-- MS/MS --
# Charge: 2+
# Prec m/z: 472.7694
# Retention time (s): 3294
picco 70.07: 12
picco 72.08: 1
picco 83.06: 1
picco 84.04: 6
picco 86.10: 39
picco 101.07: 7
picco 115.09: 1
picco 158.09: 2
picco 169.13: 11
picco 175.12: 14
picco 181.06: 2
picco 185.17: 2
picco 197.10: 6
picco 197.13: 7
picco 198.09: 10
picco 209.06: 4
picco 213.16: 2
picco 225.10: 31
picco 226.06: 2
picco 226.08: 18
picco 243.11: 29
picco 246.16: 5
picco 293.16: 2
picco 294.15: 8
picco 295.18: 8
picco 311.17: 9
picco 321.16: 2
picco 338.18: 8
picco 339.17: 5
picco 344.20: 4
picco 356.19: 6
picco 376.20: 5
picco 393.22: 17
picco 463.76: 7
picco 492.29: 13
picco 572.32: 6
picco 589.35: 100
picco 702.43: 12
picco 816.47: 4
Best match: QNIPVFAR
Estimated probability: 0.99
Close rivals: none found
Monoisotopic mass: 943.5240 Da; Intensity explained: 88%; Bond coverage: 7 of 7; Neutral mass: 943.524 Da; Order taken from the database: none
Annotation: [(70.07, "immonium P"), (72.08, "immonium V"), (84.04, "immonium Q-17"), (86.10, "immonium L/I"), (101.07, "a(1)"), (158.09, "y(1)-17"), (169.13, "internal PV-28"), (175.12, "y(1)"), (197.13, "internal PV"), (225.10, "b(2)-18"), (226.08, "b(2)-17"), (243.11, "b(2)"), (246.16, "y(2)"), (295.18, "y(5)^2"), (338.18, "b(3)-18"), (339.17, "b(3)-17"), (344.20, "internal PVF"), (356.19, "b(3)"), (376.20, "y(3)-17"), (393.22, "y(3)"), (463.76, "prec-18^2"), (492.29, "y(4)"), (572.32, "y(5)-17"), (589.35, "y(5)"), (702.43, "y(6)"), (816.47, "y(7)")]

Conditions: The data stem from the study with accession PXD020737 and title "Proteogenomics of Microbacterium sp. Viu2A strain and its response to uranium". The analysed material came from Microbacterium sp. Sample conditions: strain: Viu2A. Peptides were generated by digestion with trypsin. Acquisition was done on Q Exactive HF.